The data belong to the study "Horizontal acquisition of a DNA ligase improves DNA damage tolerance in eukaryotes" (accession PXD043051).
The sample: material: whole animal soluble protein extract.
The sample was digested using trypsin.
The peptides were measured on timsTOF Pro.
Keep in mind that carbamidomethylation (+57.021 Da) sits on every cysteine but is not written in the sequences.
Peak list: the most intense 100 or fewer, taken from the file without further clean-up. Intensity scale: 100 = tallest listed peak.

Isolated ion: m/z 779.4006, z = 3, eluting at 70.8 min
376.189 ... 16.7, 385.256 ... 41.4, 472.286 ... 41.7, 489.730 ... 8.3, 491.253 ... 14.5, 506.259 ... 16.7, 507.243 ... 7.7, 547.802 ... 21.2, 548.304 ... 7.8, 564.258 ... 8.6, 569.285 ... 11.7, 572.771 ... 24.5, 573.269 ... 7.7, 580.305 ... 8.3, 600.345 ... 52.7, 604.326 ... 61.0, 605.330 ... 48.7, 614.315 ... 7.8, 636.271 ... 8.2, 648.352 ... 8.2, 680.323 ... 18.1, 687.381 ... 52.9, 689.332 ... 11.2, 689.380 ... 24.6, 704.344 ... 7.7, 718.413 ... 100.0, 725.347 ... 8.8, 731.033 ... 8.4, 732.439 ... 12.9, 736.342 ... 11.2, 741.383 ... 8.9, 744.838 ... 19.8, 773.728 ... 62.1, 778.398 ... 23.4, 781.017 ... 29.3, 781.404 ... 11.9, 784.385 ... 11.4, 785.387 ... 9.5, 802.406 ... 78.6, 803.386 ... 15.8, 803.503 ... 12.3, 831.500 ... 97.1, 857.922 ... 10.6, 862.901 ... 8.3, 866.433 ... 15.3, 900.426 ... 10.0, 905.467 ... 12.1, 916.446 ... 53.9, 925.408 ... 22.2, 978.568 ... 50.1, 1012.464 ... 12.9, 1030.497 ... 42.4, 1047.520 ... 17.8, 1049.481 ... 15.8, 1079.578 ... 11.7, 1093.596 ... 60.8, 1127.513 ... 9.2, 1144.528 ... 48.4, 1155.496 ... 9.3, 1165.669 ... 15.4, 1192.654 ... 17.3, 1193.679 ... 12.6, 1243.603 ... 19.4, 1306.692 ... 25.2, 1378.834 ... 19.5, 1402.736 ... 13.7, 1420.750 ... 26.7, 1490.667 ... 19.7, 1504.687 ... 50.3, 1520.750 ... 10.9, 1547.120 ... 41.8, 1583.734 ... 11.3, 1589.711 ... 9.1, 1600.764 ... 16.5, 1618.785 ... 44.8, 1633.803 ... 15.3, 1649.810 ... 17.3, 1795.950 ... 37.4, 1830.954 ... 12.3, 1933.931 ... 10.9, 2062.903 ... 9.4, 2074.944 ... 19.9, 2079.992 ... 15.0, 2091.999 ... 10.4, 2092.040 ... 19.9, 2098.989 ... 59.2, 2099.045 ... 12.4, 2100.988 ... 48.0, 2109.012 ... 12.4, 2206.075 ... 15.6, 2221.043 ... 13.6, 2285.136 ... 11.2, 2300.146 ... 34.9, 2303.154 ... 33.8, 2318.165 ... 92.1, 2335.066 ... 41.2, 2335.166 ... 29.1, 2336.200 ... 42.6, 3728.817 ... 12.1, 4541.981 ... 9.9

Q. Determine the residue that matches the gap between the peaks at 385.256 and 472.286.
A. Between the peaks lies a gap of 87.030, matching serine (S), for which the residue mass is 87.032.

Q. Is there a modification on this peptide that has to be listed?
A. No, nothing to report.

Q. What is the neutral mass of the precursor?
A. The value is 2335.180 Da, the product of (m/z − 1.00728) and 3.

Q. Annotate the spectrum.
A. 385.26 is y3 +PLR | 472.29 is y4 +S | 600.35 is y5 +Q | 687.38 is y6 +S | 802.41 is y7 +D | 916.45 is y8 +N | 1030.50 is y9 +N | 1144.53 is y10 +N | 572.77 is y10++ | 1243.60 is y11 +V | 1618.79 is y14 +IFD | 866.43 is y15++ +I | 1830.95 is y16 +V | 2109.01 is y18 +YD | 506.26 is b4 | 718.41 is b6 +VI | 831.50 is b7 +I | 978.57 is b8 +F | 1093.60 is b9 +D | 1192.65 is b10 +V | 1306.69 is b11 +N | 1420.75 is b12 +N | 1649.81 is b14 +ND | 784.39 is y7-H2O | 1012.46 is y9-H2O | 507.24 is y9-NH3++ | 1127.51 is y10-NH3 | 564.26 is y10-NH3++ | 744.84 is y13-NH3++ | 1600.76 is y14-H2O | 857.92 is y15-NH3++ | 2092.00 is y18-NH3 | 1402.74 is b12-H2O | 1933.93 is b17-H2O | 803.50 is a7 | 773.73 is parent-NH3+++ | 2336.20 is parent | 376.19 is internal-IFD | 491.25 is internal-YDVI | 573.27 is y10++ isotope | 785.39 is y7-H2O isotope

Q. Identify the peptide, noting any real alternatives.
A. VKYDVIIFDVNNNDSQSPLR
How sure: 0.99

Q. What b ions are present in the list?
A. b4, b6, b7, b8, b9, b10, b11, b12 and b14.

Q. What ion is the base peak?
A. That peak, m/z 718.413, is b6: the first 6 residues (VKYDVI), charge 1+.

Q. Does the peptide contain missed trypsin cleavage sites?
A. 1 (after K2).

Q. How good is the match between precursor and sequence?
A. The calculated m/z equals 779.4009; accordingly, the error equals -0.4 ppm.